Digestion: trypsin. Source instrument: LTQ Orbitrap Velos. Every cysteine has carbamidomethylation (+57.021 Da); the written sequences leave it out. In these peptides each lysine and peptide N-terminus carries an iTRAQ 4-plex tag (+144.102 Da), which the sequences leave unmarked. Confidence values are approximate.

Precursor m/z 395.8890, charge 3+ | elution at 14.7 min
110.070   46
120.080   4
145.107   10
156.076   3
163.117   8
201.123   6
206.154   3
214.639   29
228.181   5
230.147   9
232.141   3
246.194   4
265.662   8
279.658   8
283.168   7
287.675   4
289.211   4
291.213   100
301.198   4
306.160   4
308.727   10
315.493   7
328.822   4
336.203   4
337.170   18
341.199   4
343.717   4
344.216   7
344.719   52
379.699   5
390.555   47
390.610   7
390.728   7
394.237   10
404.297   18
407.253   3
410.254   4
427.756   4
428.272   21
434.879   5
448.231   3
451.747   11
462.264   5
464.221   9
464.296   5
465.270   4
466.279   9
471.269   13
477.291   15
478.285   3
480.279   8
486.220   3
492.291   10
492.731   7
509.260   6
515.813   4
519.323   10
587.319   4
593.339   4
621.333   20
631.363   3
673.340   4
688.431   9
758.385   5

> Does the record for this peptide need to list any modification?
No, there is none to report.

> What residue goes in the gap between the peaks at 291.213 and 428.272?
Observed 137.059, residue mass 137.059, matched to histidine (H).

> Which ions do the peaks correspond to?
291.213 -> y1; 428.272 -> y2; 214.639 -> y2^2+; 283.168 -> y3^2+; 232.141 -> b1; 492.291 -> b3; 621.333 -> b4; 758.385 -> b5; 379.699 -> b5^2+; 448.231 -> b6^2+; 464.296 -> a3; 593.339 -> a4; 110.070 -> imm(H); 120.080 -> imm(F); 145.107 -> tag ion

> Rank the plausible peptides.
SLFEHHK
Estimated confidence: 0.90
Other possibilities: n/a